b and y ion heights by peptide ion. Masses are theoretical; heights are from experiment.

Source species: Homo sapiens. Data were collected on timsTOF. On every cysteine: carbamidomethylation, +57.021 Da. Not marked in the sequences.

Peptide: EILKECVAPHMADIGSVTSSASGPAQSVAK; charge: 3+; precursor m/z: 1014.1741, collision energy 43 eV
404.250	59 y4
472.250	85 b8++
589.305	94 b10++
654.826	49 b11++
690.344	64 b12++
747.858	61 b13++
757.420	39 y8
804.400	17 b14++
832.910	6 b15++
844.452	51 y9
872.455	41 b7
925.961	100 b17++
943.492	22 b8
976.484	30 b18++
1002.521	24 y11
1020.000	48 b19++
1085.034	48 y23++
1089.553	17 y12
1099.035	35 b21++
1142.551	25 b22++
1190.601	39 y13
1214.583	69 y25++
1219.588	24 b24++
1255.107	44 b25++
1319.136	35 b26++
1362.652	48 b27++
1399.694	66 y28++

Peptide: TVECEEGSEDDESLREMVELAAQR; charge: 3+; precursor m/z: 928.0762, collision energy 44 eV
201.123	14 b2
330.166	49 b3
374.215	38 y3
490.197	41 b4
558.336	67 y5
601.819	44 y10++
619.239	52 b5
658.361	34 y11++
687.378	53 y6
701.877	63 y12++
748.282	34 b6
766.398	42 y13++
786.447	50 y7
823.912	47 y14++
881.425	83 y15++
917.487	30 y8
945.947	48 y16++
989.463	70 y17++
1017.973	56 y18++
1082.495	14 y19++
1147.016	100 y20++
1227.031	50 y21++
1251.432	30 b11
1291.553	28 y22++
1341.087	64 y23++

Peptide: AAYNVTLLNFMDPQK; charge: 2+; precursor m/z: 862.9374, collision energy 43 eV
306.145	32 b3
372.224	100 y3
420.188	64 b4
487.251	70 y4
519.256	27 b5
618.292	33 y5
620.304	51 b6
733.388	22 b7
765.360	51 y6
846.472	37 b8
879.403	51 y7
992.487	41 y8
1105.571	24 y9
1107.583	5 b10
1206.619	35 y10
1305.687	20 y11
1419.730	5 y12

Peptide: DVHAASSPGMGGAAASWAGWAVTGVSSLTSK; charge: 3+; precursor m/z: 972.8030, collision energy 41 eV
448.277	22 y4
494.236	32 b5
534.232	55 b12++
605.269	100 b14++
622.341	18 y6
640.788	67 b15++
684.304	74 b16++
721.409	33 y7
775.404	34 y15++
778.430	43 y8
812.862	39 b18++
818.920	14 y16++
822.374	7 b9
841.373	45 b19++
879.478	56 y9
934.413	97 b20++
978.547	29 y10
1019.465	36 b22++
1049.584	14 y11
1138.495	44 b13
1209.532	42 b14
1292.684	42 y13
1363.722	15 y14
1367.601	35 b16

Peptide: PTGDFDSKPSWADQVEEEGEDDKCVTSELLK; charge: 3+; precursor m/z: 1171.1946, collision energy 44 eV
260.197	64 y2
502.324	26 y4
633.251	30 b6
690.403	24 y6
720.284	24 b7
848.378	100 b8
880.892	82 b16++
945.413	53 b17++
1009.934	64 b18++
1032.463	36 b10
1332.603	40 y23++
1493.715	7 y13

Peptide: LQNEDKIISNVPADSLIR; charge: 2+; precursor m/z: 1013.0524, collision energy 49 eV
356.193	28 b3
485.235	22 b4
488.319	25 y4
603.346	45 y5
674.383	62 y6
728.357	33 b6
771.436	100 y7
841.441	71 b7
870.504	40 y8
954.525	28 b8
984.547	41 y9
1071.579	55 y10
1184.663	59 y11
1254.669	47 b11
1297.747	32 y12
1540.869	40 y14

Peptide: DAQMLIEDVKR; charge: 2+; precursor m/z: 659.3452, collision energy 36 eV
303.214	35 y2
315.130	100 b3
402.282	41 y3
446.170	49 b4
517.309	91 y4
559.254	24 b5
646.352	52 y5
672.339	27 b6
759.436	74 y6
801.381	20 b7
872.520	36 y7
1003.560	18 y8
1131.619	9 y9

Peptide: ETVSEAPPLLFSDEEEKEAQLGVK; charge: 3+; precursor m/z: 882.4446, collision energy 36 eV
231.098	39 b2
330.166	62 b3
416.287	41 y4
417.198	34 b4
546.241	32 b5
565.806	98 y10++
617.278	46 b6
714.330	38 b7
731.357	39 y13++
744.425	22 y7
861.433	52 y15++
966.502	48 y17++
1001.563	34 y9
1015.028	100 y18++
1015.976	49 b18++
1050.547	49 y19++
1115.068	46 y20++
1130.605	26 y10
1158.584	49 y21++
1208.118	18 y22++

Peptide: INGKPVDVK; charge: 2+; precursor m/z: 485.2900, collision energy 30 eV
361.208	53 y3
460.277	31 y4
557.329	15 y5
724.399	43 b7
856.489	100 y8

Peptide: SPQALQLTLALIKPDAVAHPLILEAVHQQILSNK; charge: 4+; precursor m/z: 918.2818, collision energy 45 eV
313.151	71 b3
384.188	59 b4
484.270	55 y8++
497.272	42 b5
533.804	100 y9++
625.330	43 b6
689.427	45 b13++
702.414	86 y6
738.414	50 b7
830.473	7 y7
839.462	69 b8
851.996	58 y15++
952.546	8 b9
967.532	46 y8
1023.583	48 b10
1066.600	38 y9
1136.667	16 b11
1147.137	9 y21++
1202.720	16 b23++

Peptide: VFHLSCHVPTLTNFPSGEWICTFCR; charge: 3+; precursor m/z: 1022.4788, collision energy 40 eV
482.218	82 y3
584.319	50 b5
646.334	100 b11++
706.808	83 y11++
743.296	88 y5
827.414	95 b14++
875.940	41 b15++
980.477	56 b8
1042.460	64 y7
1043.480	68 y17++